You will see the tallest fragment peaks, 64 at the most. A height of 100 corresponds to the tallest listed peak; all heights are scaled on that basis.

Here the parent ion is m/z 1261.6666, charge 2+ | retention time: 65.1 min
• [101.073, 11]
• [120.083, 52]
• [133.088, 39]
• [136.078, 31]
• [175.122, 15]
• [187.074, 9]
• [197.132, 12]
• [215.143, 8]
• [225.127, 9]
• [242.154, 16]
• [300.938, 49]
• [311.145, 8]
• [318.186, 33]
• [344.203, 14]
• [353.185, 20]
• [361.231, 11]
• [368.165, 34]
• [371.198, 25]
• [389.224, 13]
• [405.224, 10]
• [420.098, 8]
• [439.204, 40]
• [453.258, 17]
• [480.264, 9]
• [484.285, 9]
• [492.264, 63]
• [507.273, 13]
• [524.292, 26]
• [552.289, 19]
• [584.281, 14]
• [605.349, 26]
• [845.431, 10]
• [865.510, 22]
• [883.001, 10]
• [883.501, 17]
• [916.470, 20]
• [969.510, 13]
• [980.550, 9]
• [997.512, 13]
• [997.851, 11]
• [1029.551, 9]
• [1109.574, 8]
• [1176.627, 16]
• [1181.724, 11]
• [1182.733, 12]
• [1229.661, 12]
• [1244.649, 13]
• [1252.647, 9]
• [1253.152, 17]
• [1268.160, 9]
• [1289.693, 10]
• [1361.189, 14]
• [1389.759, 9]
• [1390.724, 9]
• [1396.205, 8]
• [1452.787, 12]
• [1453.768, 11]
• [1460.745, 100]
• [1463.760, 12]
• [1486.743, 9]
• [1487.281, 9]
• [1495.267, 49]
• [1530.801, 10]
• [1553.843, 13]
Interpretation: ELQLEENLTYLFIAHDLSM[Oxidation]VK
ID confidence: 90%
Alternatives: nothing close
PTMs: oxidation on M19
Formula: C114H180N26O36S
Calculated monoisotopic mass: 2521.2774 Da
Error: +16.3 ppm
Backbone bonds with an ion: 8 of 20
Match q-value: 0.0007
Protein: ABC transporter ATP-binding protein (oppF, A0A1D2KE04)
Measured neutral mass: 2521.319 Da
Order taken from the database: E1-Q3, E5-L8, Y10-L11, H15-K21
Fragment assignments:
• [101.073, 11] "Q immonium"
• [120.083, 52] "F immonium"
• [133.088, 39] "none"
• [136.078, 31] "Y immonium"
• [175.122, 15] "none"
• [187.074, 9] "none"
• [197.132, 12] "none"
• [215.143, 8] "a2"
• [225.127, 9] "b2-H2O"
• [242.154, 16] "none"
• [300.938, 49] "none"
• [311.145, 8] "none"
• [318.186, 33] "none"
• [344.203, 14] "none"
• [353.185, 20] "b3-H2O"
• [361.231, 11] "none"
• [368.165, 34] "none"
• [371.198, 25] "b3"
• [389.224, 13] "none"
• [405.224, 10] "none"
• [420.098, 8] "none"
• [439.204, 40] "none"
• [453.258, 17] "none"
• [480.264, 9] "none"
• [484.285, 9] "b4"
• [492.264, 63] "none"
• [507.273, 13] "none"
• [524.292, 26] "none"
• [552.289, 19] "none"
• [584.281, 14] "none"
• [605.349, 26] "none"
• [845.431, 10] "y7"
• [865.510, 22] "none"
• [883.001, 10] "none"
• [883.501, 17] "none"
• [916.470, 20] "y8"
• [969.510, 13] "b8"
• [980.550, 9] "none"
• [997.512, 13] "none"
• [997.851, 11] "none"
• [1029.551, 9] "y9"
• [1109.574, 8] "none"
• [1176.627, 16] "y10"
• [1181.724, 11] "none"
• [1182.733, 12] "none"
• [1229.661, 12] "p-CH4SO++"
• [1244.649, 13] "none"
• [1252.647, 9] "none"
• [1253.152, 17] "p-NH3++"
• [1268.160, 9] "none"
• [1289.693, 10] "none"
• [1361.189, 14] "none"
• [1389.759, 9] "none"
• [1390.724, 9] "none"
• [1396.205, 8] "none"
• [1452.787, 12] "y12"
• [1453.768, 11] "none"
• [1460.745, 100] "none"
• [1463.760, 12] "none"
• [1486.743, 9] "none"
• [1487.281, 9] "none"
• [1495.267, 49] "none"
• [1530.801, 10] "none"
• [1553.843, 13] "none"

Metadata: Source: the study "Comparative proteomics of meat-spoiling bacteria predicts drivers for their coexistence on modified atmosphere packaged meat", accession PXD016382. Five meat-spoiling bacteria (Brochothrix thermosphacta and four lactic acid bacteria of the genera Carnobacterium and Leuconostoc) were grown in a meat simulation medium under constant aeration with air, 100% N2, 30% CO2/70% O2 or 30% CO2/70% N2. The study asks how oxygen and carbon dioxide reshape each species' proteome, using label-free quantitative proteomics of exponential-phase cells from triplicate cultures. Conditions of this sample: material: bacterial cells; medium: meat simulation medium; time: exponential growth phase. The proteins were cleaved with trypsin. Mass spectrometer: Q Exactive HF-X. Fragmentation method: HCD.